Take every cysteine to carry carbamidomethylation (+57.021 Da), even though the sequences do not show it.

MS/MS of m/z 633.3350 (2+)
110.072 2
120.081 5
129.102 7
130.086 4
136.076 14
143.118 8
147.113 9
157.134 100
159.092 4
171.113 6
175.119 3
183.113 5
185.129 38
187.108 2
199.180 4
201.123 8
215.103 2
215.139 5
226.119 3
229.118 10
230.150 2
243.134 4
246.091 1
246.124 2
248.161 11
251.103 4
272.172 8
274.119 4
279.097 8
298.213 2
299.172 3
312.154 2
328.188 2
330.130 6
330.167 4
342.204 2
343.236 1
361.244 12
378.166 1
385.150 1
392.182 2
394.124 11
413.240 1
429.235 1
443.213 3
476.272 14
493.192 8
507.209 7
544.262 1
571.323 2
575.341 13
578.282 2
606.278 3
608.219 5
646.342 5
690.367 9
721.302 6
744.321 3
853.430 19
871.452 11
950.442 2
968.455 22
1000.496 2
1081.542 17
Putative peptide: AILDYDVDLTK - 0.99
PTMs: none | Formula: C57H92N12O20 | Mass error: +0.3 ppm | Bond coverage: 9 of 10 | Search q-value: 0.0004 | Measured neutral mass: 1264.655 Da | Residues the ladder does not order: A1-I2
Assigned peaks:
y1-H2O 129.102
y1-NH3 130.086
immonium Y 136.076
y1 147.113
a2 157.134
b2 185.129
internal DV-CO 187.108
internal LD-CO 201.123
internal DV 215.103
internal LT 215.139
internal LD 229.118
y2-H2O 230.150
y2 248.161
internal DY-CO 251.103
internal DY 279.097
b3 298.213
internal DLT-H2O 312.154
internal VDL 328.188
internal DVD 330.130
internal DLT 330.167
internal ILD 342.204
y3-H2O 343.236
y3 361.244
internal YDV 378.166
internal LDY 392.182
internal DYD 394.124
b4 413.240
internal VDLT 429.235
internal DVDL 443.213
y4 476.272
internal DYDV 493.192
internal LDYD 507.209
y5 575.341
y6 690.367
y7 853.430
y8-H2O 950.442
y8 968.455
b9-H2O 1000.496
y9 1081.542

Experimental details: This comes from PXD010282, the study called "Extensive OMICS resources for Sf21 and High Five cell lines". Organisms in this study: Spodoptera frugiperda and Trichoplusia ni. Sample conditions: strain: Sf21; material: cells; extract: tryptic peptides, high pH reversed-phase prefractionated; method: MaxQuant Andromeda peak list, HCD FTMS. Protease used: trypsin. The software merged each recognised isotope cluster into one peak at charge 1.